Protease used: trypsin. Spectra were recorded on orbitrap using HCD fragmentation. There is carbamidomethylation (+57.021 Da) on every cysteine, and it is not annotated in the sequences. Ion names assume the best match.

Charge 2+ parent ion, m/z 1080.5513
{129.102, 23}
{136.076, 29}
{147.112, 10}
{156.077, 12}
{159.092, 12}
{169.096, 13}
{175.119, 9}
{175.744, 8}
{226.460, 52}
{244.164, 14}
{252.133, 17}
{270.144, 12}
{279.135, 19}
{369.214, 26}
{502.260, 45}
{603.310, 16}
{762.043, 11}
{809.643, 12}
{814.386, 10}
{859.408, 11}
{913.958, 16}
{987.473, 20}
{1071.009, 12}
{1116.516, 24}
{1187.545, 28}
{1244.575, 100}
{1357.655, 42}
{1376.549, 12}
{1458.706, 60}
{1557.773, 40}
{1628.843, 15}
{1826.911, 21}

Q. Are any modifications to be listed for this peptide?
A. No, there is none to report.

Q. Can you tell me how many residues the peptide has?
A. The peptide is 21 residues long.

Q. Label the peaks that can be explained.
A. 136.076 is imm. Y; 175.119 is y1; 252.133 is PTA-H2O internal; 270.144 is PTA internal; 369.214 is PTAV internal; 502.260 is y4; 603.310 is b6; 859.408 is y7; 913.958 is y18^2; 987.473 is y9; 1116.516 is y10; 1187.545 is y11; 1244.575 is y12; 1357.655 is y13; 1458.706 is y14; 1557.773 is y15; 1826.911 is y18

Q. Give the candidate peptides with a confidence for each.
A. GIYPTAVTIGAEGAEEVPETR
Confidence in the match: highly likely

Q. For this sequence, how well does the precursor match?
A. The theoretical value, m/z 1080.5446, yields a relative error of +6.2 ppm.